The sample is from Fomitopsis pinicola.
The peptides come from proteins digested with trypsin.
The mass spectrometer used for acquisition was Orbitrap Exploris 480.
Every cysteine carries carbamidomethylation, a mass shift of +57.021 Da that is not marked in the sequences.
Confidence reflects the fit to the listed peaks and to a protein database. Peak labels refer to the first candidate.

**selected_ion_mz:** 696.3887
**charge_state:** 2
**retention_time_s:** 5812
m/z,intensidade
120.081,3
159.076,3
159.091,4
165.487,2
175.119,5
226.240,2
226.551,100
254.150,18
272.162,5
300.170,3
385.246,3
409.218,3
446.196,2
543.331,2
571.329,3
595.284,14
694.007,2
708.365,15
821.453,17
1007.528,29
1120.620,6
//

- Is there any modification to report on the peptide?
  No reportable modification.

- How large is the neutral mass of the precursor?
  Take the m/z, subtract 1.00728, multiply what remains by 2, and you get 1390.763 Da.

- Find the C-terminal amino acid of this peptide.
  Residue: arginine (R).

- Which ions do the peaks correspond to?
  - 175.119: y1
- 409.218: y3
- 595.284: y5
- 708.365: y6
- 821.453: y7
- 1007.528: y8
- 1120.620: y9
- 159.076: b2
- 272.162: b3
- 385.246: b4
- 571.329: b5
- 254.150: b3-H2O
- 543.331: a5
- 300.170: int. IW
- 159.091: imm W

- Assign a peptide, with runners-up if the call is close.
  ASLIWIIGEYAR
Estimated confidence: 0.99
Other contenders: none close

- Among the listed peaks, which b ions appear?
  b2, b3, b4 and b5.

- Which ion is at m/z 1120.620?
  The signal at m/z 1120.620 is annotated y9: the last 9 residues (IWIIGEYAR), charge 1+.